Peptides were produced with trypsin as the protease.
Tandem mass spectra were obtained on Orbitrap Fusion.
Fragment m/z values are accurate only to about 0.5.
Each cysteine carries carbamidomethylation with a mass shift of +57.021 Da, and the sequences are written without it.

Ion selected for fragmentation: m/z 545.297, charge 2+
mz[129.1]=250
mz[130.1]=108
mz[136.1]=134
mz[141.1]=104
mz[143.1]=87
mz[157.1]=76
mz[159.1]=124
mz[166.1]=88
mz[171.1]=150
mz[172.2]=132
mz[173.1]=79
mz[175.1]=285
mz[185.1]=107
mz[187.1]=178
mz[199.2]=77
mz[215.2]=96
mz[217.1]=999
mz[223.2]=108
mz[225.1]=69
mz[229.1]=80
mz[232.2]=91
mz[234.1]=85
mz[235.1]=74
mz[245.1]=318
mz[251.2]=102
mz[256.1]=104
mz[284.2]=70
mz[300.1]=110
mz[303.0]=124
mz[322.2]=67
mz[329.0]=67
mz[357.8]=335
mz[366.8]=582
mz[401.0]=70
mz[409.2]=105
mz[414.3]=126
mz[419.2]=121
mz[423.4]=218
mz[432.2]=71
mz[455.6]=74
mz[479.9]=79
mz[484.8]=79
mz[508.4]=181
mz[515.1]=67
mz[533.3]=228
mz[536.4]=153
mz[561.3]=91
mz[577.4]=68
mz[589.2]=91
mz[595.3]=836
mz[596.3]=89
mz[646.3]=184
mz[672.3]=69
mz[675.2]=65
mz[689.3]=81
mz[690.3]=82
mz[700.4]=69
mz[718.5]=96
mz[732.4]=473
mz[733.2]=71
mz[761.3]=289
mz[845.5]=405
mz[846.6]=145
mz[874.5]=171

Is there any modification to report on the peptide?
No reportable modification.

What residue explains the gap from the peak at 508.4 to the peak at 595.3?
A residue mass of 87.0, that of serine (S), matches the observed gap of 86.9.

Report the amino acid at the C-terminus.
Arginine, symbol R.

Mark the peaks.
175.1 (y1) | 322.2 (y2) | 409.2 (y3) | 508.4 (y4) | 595.3 (y5) | 732.4 (y6) | 366.8 (y6²⁺) | 845.5 (y7) | 423.4 (y7²⁺) | 479.9 (y8²⁺) | 245.1 (b2) | 157.1 (y1-H2O) | 577.4 (y5-H2O) | 357.8 (y6-H2O²⁺) | 217.1 (a2) | 536.4 (precursor-H2O²⁺) | 596.3 (y5+i) | 733.2 (y6+i) | 846.6 (y7+i)

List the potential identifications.
MILHSVSFR, 99%

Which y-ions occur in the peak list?
y1, y2, y3, y4, y5, y6, y7 and y8.